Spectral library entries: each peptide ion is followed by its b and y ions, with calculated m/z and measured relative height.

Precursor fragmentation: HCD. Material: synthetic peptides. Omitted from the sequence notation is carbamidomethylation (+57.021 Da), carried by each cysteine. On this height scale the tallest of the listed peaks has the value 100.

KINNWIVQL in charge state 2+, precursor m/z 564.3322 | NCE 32
  996.562,"12" <b8>
  868.504,"80" <b7>
  769.436,"100" <b6>
  656.352,"81" <b5>
  470.272,"13" <b4>
  385.221,"8" <b6++>
  359.229,"9" <y3>
  356.229,"6" <b3>
  328.679,"27" <b5++>
  260.160,"42" <y2>
  132.102,"31" <y1>

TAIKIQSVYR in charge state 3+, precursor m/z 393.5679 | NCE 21
  893.520,"2" <y7>
  765.425,"20" <y6>
  652.341,"9" <y5>
  539.324,"40" <y9++>
  524.283,"10" <y4>
  503.806,"100" <y8++>
  447.264,"22" <y7++>
  437.251,"3" <y3>
  338.182,"5" <y2>
  173.092,"19" <b2>

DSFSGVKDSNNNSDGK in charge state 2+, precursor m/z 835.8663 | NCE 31
  1467.598,"7" <b14>
  1352.571,"2" <b13>
  1321.598,"8" <y13>
  1265.539,"4" <b12>
  1234.566,"10" <y12>
  1177.544,"3" <y11>
  1151.496,"3" <b11>
  1078.476,"24" <y10>
  1037.453,"3" <b10>
  950.381,"19" <y9>
  923.411,"2" <b9>
  836.378,"100" <b8>
  835.354,"15" <y8>
  778.353,"14" <y15++>
  748.322,"3" <y7>
  734.837,"10" <y14++>
  661.303,"15" <y13++>
  634.279,"5" <y6>
  617.787,"6" <y12++>
  593.257,"6" <b6>
  589.276,"2" <y11++>
  576.252,"2" <b11++>
  539.742,"4" <y10++>
  520.236,"5" <y5>
  494.188,"6" <b5>
  437.167,"3" <b4>
  406.193,"9" <y4>
  350.135,"5" <b3>
  319.161,"11" <y3>
  204.134,"31" <y2>
  203.066,"5" <b2>
  147.113,"4" <y1>

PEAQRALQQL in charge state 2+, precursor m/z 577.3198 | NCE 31
  1056.580,"57" <y9>
  1022.538,"16" <b9>
  927.537,"83" <y8>
  894.479,"100" <b8>
  856.500,"15" <y7>
  766.421,"52" <b7>
  728.441,"12" <y6>
  653.337,"22" <b6>
  582.299,"13" <b5>
  511.773,"30" <b9++>
  447.743,"61" <b8++>
  383.714,"12" <b7++>
  327.172,"11" <b6++>
  298.140,"11" <b3>
  260.160,"20" <y2>
  227.103,"58" <b2>
  132.102,"26" <y1>